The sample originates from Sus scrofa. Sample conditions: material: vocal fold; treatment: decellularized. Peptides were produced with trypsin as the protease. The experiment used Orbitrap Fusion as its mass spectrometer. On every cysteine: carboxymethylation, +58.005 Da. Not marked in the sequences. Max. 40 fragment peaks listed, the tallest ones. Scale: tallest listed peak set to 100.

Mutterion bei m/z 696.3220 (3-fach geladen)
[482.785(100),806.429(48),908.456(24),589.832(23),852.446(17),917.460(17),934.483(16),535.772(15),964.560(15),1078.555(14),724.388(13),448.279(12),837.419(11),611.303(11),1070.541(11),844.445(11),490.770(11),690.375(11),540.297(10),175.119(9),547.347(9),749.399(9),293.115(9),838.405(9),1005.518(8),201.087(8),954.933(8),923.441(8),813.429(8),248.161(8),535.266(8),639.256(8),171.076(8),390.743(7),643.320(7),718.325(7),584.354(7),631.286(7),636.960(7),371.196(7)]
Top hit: GGSYTQAAGSDSAQGSDVSLTK, fairly high
Molecular formula: C84H135N25O37; Calculated mass: 2085.9451 Da; Error: -0.4 ppm; Share of listed intensity explained: 24%; Bonds covered: 7 of 21; Precursor neutral mass: 2085.944 Da
Ions assigned: y(2) +TK = 248.161, y(4) +SL = 448.279, y(5) +V = 547.347, y(7) +SD = 749.399, y(8) +G = 806.429, y(9) +Q = 934.483, y(10) +A = 1005.518, y(9)-NH3 = 917.460, b(8)-H2O = 718.325